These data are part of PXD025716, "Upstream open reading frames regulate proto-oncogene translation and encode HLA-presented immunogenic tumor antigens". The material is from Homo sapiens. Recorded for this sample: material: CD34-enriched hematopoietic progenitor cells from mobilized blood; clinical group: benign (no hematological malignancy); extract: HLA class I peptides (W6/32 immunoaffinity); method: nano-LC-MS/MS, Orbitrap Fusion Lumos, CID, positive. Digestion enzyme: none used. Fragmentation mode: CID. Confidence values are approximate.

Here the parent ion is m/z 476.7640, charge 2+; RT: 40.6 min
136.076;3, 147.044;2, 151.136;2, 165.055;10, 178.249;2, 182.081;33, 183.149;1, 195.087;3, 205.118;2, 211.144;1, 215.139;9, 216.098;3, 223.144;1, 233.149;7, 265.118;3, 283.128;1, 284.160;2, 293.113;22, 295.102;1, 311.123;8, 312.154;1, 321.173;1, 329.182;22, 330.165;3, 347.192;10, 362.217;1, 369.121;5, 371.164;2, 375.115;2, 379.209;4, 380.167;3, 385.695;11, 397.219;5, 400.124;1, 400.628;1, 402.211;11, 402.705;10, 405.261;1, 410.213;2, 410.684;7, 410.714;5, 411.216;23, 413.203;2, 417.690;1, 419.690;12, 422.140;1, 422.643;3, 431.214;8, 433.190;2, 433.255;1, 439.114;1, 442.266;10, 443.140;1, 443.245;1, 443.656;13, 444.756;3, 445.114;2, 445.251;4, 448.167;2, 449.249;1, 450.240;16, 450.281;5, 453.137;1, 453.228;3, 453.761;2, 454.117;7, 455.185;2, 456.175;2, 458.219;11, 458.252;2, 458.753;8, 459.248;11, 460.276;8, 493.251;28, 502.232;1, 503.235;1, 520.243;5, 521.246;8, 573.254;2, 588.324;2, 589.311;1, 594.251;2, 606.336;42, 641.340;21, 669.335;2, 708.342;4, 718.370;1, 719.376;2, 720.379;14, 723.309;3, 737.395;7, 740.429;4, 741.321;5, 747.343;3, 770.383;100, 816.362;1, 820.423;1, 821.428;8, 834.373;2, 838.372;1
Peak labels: 233.149 y2, 347.192 y3, 460.276 y4, 195.087 b2, 380.167 b4, 493.251 b5, 606.336 b6, 720.379 b7, 821.428 b8, 411.216 b8^2, 215.139 y2-H2O, 329.182 y3-H2O, 330.165 y3-NH3, 442.266 y4-H2O, 443.245 y4-NH3, 740.429 y7-H2O, 588.324 b6-H2O, 589.311 b6-NH3, 402.211 b8-H2O^2, 402.705 b8-NH3^2
Proposed peptide: GHNAIINTL
Certainty: confident, 99%
Close rivals: none close
Modified residues: none | Chemical formula: C41H69N13O13 | Calculated mass: 951.5138 Da | Error: -0.3 ppm | Intensity explained: 33% | From protein: Pleiotropic regulator 1 (PLRG1, O43660) | Location: 411-419 | Observed mass: 951.513 Da
Further peaks fit a co-eluting peptide: LPFSSHTY [z=2] - 182.081 y1, 211.144 b2, 283.128 y2, 594.251 y5, 669.335 b6, 741.321 y6, 770.383 b7, 838.372 y7